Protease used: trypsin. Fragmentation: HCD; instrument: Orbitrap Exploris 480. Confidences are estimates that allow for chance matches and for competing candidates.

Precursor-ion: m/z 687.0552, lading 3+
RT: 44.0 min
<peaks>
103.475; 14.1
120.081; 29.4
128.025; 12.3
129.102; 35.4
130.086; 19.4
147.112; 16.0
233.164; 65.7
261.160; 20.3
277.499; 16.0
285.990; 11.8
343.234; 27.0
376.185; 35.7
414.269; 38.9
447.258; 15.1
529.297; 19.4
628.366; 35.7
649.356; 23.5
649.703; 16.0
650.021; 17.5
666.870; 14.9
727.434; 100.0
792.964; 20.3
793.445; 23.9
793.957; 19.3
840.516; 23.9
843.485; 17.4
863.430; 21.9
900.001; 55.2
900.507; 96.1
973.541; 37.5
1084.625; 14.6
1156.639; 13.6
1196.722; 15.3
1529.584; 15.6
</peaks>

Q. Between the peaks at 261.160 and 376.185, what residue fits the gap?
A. The spacing of 115.025 matches aspartate (D), whose residue mass is 115.027.

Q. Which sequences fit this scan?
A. IFDVMKEIDKIVVDAPVK (very strong, 99%)

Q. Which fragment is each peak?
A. {"120.081": "F immonium", "129.102": "y_1-H2O", "130.086": "y_1-NH3", "147.112": "y_1", "233.164": "a_2", "261.160": "b_2", "343.234": "y_3", "376.185": "b_3", "414.269": "y_4", "529.297": "y_5", "628.366": "y_6", "649.356": "y_17(3+)", "666.870": "b_11(2+)", "727.434": "y_7", "792.964": "y_14(2+)", "840.516": "y_8", "863.430": "b_7", "900.001": "y_16(2+)", "900.507": "y_16(2+) M+1", "973.541": "y_17(2+)", "1196.722": "y_11"}